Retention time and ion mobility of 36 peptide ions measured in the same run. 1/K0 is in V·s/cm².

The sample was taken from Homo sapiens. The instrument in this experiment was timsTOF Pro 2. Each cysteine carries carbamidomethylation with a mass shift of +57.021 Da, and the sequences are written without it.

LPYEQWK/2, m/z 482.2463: 21.9 min, 1/K0 0.790
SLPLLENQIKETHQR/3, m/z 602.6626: 22.2 min, 1/K0 0.836
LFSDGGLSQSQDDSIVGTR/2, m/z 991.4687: 28.3 min, 1/K0 1.109
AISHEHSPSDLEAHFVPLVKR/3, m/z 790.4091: 23.8 min, 1/K0 0.996
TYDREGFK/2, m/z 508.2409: 8.3 min, 1/K0 0.800
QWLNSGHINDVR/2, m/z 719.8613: 18.9 min, 1/K0 0.980
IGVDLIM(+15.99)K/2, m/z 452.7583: 25.1 min, 1/K0 0.759
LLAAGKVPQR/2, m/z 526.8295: 11.1 min, 1/K0 0.888
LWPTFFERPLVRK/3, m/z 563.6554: 33.1 min, 1/K0 0.813
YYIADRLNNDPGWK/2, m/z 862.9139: 24.6 min, 1/K0 1.055
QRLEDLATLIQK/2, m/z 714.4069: 31.1 min, 1/K0 0.978
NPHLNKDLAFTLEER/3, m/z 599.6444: 24.8 min, 1/K0 0.855
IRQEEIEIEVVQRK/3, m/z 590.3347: 19.6 min, 1/K0 0.848
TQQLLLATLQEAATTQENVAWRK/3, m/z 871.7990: 39.3 min, 1/K0 1.048
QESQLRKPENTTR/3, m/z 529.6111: 5.8 min, 1/K0 0.759
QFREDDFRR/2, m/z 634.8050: 10.4 min, 1/K0 0.888
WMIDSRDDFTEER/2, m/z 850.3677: 27.0 min, 1/K0 1.033
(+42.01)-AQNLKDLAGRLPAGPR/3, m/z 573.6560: 30.8 min, 1/K0 0.839
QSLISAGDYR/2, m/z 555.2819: 19.6 min, 1/K0 0.851
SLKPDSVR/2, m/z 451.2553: 7.3 min, 1/K0 0.804
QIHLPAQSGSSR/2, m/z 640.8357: 11.8 min, 1/K0 0.897
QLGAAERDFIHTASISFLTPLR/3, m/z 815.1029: 38.7 min, 1/K0 1.043
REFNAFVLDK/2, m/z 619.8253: 25.2 min, 1/K0 0.904
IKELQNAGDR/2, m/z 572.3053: 7.6 min, 1/K0 0.871
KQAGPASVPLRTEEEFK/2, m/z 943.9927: 17.2 min, 1/K0 1.067
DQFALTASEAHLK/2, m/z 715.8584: 23.4 min, 1/K0 1.015
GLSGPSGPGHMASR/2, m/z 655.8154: 9.8 min, 1/K0 0.913
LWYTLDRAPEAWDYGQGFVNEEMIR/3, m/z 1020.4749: 40.2 min, 1/K0 1.002
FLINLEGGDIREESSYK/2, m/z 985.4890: 32.1 min, 1/K0 1.144
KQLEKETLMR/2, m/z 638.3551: 9.1 min, 1/K0 0.917
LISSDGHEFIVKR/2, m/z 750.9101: 16.9 min, 1/K0 1.017
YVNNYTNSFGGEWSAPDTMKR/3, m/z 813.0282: 28.4 min, 1/K0 0.910
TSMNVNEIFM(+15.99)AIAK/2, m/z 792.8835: 36.0 min, 1/K0 1.010
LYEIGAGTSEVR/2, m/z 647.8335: 21.2 min, 1/K0 0.913
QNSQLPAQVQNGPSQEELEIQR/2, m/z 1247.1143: 25.1 min, 1/K0 1.220
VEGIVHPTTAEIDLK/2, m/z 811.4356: 24.4 min, 1/K0 1.032